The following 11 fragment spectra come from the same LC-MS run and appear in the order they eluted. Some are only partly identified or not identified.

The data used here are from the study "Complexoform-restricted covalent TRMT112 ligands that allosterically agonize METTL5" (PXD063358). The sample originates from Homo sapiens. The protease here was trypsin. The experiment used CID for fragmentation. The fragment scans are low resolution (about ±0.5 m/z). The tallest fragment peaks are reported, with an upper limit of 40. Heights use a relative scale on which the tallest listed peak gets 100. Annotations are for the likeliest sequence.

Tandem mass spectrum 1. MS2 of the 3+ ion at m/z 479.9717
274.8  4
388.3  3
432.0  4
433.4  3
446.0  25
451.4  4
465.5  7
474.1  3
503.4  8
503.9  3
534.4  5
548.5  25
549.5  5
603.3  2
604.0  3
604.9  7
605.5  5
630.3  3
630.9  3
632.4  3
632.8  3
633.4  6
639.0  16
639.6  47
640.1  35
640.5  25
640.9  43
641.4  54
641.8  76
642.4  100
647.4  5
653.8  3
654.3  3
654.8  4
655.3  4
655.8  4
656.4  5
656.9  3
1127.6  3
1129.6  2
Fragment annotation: 274.8 -> y2²⁺, 446.0 -> b5²⁺, 451.4 -> y1, 503.4 -> y6²⁺, 534.4 -> b2, 548.5 -> y2, 549.5 -> y2 13C, 630.3 -> b3-NH3, 647.4 -> b3
Best candidate: (+304.21)-QTISRPK(+304.21)
Certainty: fairly confident, 90%
Monoisotopic mass: 1436.8960 Da
Mass error: -1.9 ppm
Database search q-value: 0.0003
Neutral mass: 1436.893 Da
Residues whose order the peaks leave open: S4-R5

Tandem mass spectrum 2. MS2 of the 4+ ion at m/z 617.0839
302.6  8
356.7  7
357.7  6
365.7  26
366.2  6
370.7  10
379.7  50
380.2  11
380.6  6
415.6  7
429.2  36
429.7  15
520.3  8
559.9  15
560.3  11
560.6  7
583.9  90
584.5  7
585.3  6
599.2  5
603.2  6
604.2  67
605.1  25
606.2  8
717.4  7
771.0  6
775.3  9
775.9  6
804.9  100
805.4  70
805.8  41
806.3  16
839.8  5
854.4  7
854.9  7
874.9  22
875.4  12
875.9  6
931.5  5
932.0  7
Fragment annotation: 302.6 -> y6²⁺, 379.7 -> b4²⁺, 429.2 -> b5²⁺, 520.3 -> b2, 560.3 -> b12³⁺, 583.9 -> b13³⁺, 603.2 -> b3-H2O, 604.2 -> y6, 605.1 -> y6 13C, 717.4 -> y7, 775.3 -> b11²⁺, 804.9 -> y15²⁺, 854.4 -> y16²⁺, 874.9 -> b13²⁺, 931.5 -> b14²⁺
Best candidate: (+304.21)-SQTHVPNREPVQALPSSASR
Certainty: fairly confident, 90%
Monoisotopic mass: 2464.3107 Da
Mass error: -1.7 ppm
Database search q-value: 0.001
Neutral mass: 2464.306 Da
Residues whose order the peaks leave open: S1-Q2, T3-H4, P6-V11, P15-R20

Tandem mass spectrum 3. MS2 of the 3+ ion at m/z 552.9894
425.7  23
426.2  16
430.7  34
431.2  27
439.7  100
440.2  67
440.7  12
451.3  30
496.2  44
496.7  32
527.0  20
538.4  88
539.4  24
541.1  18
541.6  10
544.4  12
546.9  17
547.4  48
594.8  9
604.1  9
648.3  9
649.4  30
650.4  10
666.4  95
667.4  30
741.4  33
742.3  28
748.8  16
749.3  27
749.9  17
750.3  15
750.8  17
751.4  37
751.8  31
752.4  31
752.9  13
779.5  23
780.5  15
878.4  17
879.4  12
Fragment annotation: no ion series assigned
Best candidate: not identified
Neutral mass: 1655.946 Da

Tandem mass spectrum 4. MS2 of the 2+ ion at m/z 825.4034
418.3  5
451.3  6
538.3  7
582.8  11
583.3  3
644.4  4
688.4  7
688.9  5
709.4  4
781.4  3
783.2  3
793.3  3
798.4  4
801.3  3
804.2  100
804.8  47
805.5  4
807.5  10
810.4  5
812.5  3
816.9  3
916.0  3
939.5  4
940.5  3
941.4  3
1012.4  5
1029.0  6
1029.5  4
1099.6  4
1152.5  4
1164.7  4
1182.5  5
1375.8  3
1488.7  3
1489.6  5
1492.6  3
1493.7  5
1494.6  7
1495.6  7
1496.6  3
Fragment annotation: 582.8 -> y9-H2O²⁺, 709.4 -> b4, 1012.4 -> y7, 1152.5 -> b7, 1182.5 -> y9
Best candidate: (+304.21)-YGLAWQEYC(+57.02)R
Certainty: fairly confident, 90%
Monoisotopic mass: 1648.7993 Da
Mass error: -4.2 ppm
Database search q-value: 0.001
Neutral mass: 1648.792 Da
Residues whose order the peaks leave open: G2-L3, W5-E7, Y8-R10

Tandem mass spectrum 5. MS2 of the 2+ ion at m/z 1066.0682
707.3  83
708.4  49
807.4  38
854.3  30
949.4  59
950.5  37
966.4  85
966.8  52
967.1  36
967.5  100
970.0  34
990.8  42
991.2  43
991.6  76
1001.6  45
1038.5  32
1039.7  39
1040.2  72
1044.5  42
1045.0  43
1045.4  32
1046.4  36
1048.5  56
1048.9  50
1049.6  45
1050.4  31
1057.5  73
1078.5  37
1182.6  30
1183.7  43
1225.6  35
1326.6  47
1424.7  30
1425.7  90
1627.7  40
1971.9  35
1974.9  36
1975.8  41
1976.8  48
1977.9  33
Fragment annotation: 707.3 -> b4, 708.4 -> b4 13C, 949.4 -> y9, 950.5 -> y9 13C, 1182.6 -> b9, 1424.7 -> y14, 1425.7 -> b12
Best candidate: (+304.21)-SISDVTFGAGVSYIGTPR
Certainty: tentative, 60%
Neutral mass: 2130.122 Da

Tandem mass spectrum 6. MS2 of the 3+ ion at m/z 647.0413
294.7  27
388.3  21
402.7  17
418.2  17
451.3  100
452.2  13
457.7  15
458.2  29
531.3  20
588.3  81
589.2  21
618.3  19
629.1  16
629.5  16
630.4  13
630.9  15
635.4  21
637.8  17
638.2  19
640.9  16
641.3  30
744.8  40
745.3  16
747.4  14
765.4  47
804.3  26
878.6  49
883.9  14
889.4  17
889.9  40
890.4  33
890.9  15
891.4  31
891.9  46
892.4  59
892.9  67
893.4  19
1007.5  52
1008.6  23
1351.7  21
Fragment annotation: 294.7 -> y2²⁺, 402.7 -> y4²⁺, 418.2 -> b1, 451.3 -> y1, 452.2 -> y1 13C, 457.7 -> y5-H2O²⁺, 531.3 -> b2 or y6²⁺, 588.3 -> y2, 589.2 -> y2 13C, 618.3 -> b3, 641.3 -> parent-H2O³⁺, 744.8 -> b10²⁺, 747.4 -> b4-H2O, 765.4 -> b4, 804.3 -> y4, 878.6 -> b5, 1007.5 -> b6, 1008.6 -> b6 13C, 1351.7 -> b9
Best candidate: (+304.21)-LLSFLEQSEHK(+304.21)
Certainty: confident, 99%
Monoisotopic mass: 1938.1072 Da
Mass error: -2.6 ppm
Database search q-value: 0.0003
Neutral mass: 1938.102 Da
Residues whose order the peaks leave open: L2-S3, S8-E9

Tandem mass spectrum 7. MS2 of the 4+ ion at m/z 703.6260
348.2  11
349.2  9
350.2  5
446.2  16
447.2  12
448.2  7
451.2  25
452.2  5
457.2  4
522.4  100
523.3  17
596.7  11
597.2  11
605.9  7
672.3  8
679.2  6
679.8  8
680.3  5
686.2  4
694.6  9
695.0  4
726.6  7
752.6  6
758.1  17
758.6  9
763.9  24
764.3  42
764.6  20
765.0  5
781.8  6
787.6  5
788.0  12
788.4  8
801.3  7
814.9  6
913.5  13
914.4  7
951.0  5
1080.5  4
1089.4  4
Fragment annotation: 451.2 -> y1, 452.2 -> y1 13C, 522.4 -> y2, 523.3 -> y2 13C, 672.3 -> b3, 801.3 -> y12²⁺, 814.9 -> b12²⁺, 913.5 -> b5, 914.4 -> b5 13C
Best candidate: (+304.21)-GYFIQPTVFGDVQDGM(+15.99)TIAK(+304.21)
Certainty: fairly confident, 90%
Monoisotopic mass: 2810.4810 Da
Mass error: -2.2 ppm
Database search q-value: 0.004
Neutral mass: 2810.475 Da
Residues whose order the peaks leave open: G1-F3, I4-Q5, P6-V8, F9-V12, Q13-I18

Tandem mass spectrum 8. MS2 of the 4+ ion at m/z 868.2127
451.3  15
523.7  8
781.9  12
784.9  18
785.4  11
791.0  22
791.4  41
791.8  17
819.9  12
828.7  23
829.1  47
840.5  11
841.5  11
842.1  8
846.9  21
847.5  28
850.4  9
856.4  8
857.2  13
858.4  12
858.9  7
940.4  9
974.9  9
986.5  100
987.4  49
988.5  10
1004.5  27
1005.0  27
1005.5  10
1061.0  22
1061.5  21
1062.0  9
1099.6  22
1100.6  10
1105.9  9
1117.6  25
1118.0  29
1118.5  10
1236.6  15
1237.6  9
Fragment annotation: 781.9 -> y19³⁺, 784.9 -> b8²⁺, 791.4 -> b14³⁺, 829.1 -> b15³⁺, 858.9 -> b9²⁺, 986.5 -> y8, 987.4 -> y8 13C, 1004.5 -> b11²⁺, 1061.0 -> b12²⁺, 1099.6 -> y9, 1100.6 -> y9 13C, 1118.0 -> b13²⁺, 1236.6 -> y10 or y20²⁺
Best candidate: (+304.21)-FNK(+304.21)EQQNAFYEILHLPNLTEEQR
Certainty: fairly confident, 90%
Monoisotopic mass: 3468.8287 Da
Mass error: -2.0 ppm
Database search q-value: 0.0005
Neutral mass: 3468.822 Da
Residues whose order the peaks leave open: F1-E4, Q5-A8, Y10-E11, P16-R23

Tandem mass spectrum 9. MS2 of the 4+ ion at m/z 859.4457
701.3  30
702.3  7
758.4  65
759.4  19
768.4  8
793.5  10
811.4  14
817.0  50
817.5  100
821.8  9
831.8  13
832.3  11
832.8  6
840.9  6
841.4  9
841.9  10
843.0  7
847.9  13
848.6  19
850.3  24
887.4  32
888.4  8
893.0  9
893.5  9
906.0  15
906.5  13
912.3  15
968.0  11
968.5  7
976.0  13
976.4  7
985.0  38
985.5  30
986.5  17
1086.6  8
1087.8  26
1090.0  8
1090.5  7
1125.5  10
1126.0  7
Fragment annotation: 701.3 -> y6, 702.3 -> y6 13C, 758.4 -> y7, 759.4 -> y7 13C, 768.4 -> b11²⁺, 841.9 -> b12²⁺, 887.4 -> y8, 888.4 -> y8 13C, 906.0 -> b13²⁺, 968.5 -> y9-H2O, 985.0 -> b15²⁺, 1090.0 -> b17²⁺, 1125.5 -> b18²⁺
Best candidate: (+304.21)-DVVFNYLHATAFQGTPLAQAVEGPSENVR
Certainty: fairly confident, 90%
Monoisotopic mass: 3433.7591 Da
Mass error: -1.6 ppm
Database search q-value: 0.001
Neutral mass: 3433.754 Da
Residues whose order the peaks leave open: D1-A11, G14-T15, P16-L17, Q19-V21, P24-R29

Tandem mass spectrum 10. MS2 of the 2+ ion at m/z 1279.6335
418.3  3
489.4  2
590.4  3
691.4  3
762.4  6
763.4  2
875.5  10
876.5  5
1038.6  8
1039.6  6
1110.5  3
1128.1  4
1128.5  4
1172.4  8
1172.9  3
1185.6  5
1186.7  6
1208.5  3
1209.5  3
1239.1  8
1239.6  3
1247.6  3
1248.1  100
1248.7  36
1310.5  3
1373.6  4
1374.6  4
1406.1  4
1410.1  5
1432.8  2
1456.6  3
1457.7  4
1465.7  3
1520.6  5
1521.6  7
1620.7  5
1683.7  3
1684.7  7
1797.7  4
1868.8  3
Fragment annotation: 418.3 -> b1, 489.4 -> b2, 590.4 -> b3, 691.4 -> b4, 762.4 -> b5, 763.4 -> b5 13C, 875.5 -> b6, 876.5 -> b6 13C, 1038.6 -> b7, 1039.6 -> b7 13C, 1185.6 -> b8, 1373.6 -> y11, 1432.8 -> b10-NH3, 1520.6 -> y12, 1683.7 -> y13
Best candidate: (+304.21)-LATTALYFTYSALEEEM(+15.99)ER
Certainty: fairly confident, 90%
Monoisotopic mass: 2557.2583 Da
Mass error: -2.3 ppm
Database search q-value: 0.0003
Neutral mass: 2557.252 Da
Residues whose order the peaks leave open: T9-R19

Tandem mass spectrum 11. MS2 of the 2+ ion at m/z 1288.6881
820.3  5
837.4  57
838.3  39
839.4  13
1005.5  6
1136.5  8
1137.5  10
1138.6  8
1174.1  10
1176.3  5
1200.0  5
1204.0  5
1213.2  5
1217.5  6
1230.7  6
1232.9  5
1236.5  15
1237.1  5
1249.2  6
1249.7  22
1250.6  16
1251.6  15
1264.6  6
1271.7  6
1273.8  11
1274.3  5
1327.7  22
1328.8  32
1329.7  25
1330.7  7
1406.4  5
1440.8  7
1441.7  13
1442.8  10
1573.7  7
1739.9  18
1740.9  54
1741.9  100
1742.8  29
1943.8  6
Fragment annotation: 820.3 -> b5-NH3, 837.4 -> b5, 838.3 -> b5 13C, 1005.5 -> b7, 1136.5 -> b8, 1230.7 -> y12, 1249.7 -> b9, 1250.6 -> b9 13C, 1327.7 -> y13, 1328.8 -> b10-H2O, 1440.8 -> y14, 1739.9 -> y17
Best candidate: (+304.21)-TQTSDPAMLPTMIGLLAEAGVR
Certainty: tentative, 60%
Neutral mass: 2575.362 Da